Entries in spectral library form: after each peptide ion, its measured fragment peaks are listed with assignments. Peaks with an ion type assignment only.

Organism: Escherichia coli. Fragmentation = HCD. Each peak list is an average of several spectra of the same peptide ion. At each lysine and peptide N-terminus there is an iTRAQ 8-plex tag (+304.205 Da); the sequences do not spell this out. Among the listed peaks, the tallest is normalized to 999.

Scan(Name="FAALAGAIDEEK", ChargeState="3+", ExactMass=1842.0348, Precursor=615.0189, peaks=[(101.072, 55, "internal-AG-28"), (102.056, 100, "E immonium"), (129.066, 86, "internal-AG"), (157.134, 114, "internal-AL-28"), (185.130, 66, "internal-AL"), (200.104, 52, "internal-AGA"), (201.124, 45, "internal-ID-28"), (217.083, 100, "internal-DE-28"), (229.119, 134, "internal-ID"), (242.150, 74, "internal-LAG"), (245.077, 126, "internal-DE"), (259.094, 74, "internal-EE"), (305.210, 147, "tag ion"), (424.284, 52, "a1"), (451.317, 510, "y1"), (495.323, 42, "a2"), (523.317, 375, "b2"), (562.349, 76, "y2-18"), (566.359, 78, "a3"), (580.360, 260, "y2"), (594.354, 999, "b3"), (679.443, 58, "a4"), (691.392, 76, "y3-18"), (707.439, 508, "b4"), (709.402, 182, "y3"), (778.476, 184, "b5"), (806.418, 44, "y4-18"), (824.430, 410, "y4"), (835.498, 472, "b6"), (878.539, 64, "a7"), (906.536, 350, "b7"), (937.513, 77, "y5"), (1065.571, 41, "y7")])
Estimated confidence: 99%

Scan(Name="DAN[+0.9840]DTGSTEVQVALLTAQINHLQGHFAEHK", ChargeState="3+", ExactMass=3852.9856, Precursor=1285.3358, peaks=[(101.072, 162, "Q immonium"), (102.056, 50, "E immonium"), (110.072, 305, "H immonium"), (228.135, 195, "internal-VQ"), (299.173, 87, "internal-QVA"), (301.153, 56, "internal-TAQ"), (305.211, 216, "tag ion"), (420.239, 999, "b1"), (451.318, 612, "y1"), (491.278, 338, "b2"), (588.379, 369, "y2"), (606.304, 729, "b3"), (717.424, 51, "y3"), (721.333, 475, "b4"), (754.408, 87, "y10^2+"), (788.458, 165, "y4"), (935.530, 201, "y5"), (966.426, 144, "b7"), (1072.574, 104, "y6"), (1074.576, 52, "y16^2+"), (1129.613, 247, "y7"), (1196.525, 359, "b9"), (1240.633, 117, "y8-17"), (1257.659, 89, "y8"), (1295.596, 290, "b10"), (1423.642, 210, "b11"), (1522.697, 144, "b12"), (1593.745, 93, "b13"), (1594.734, 138, "b13 iso1"), (1621.829, 138, "y11"), (1622.830, 152, "y11 iso1"), (1734.911, 77, "y12")])
Estimated confidence: 99%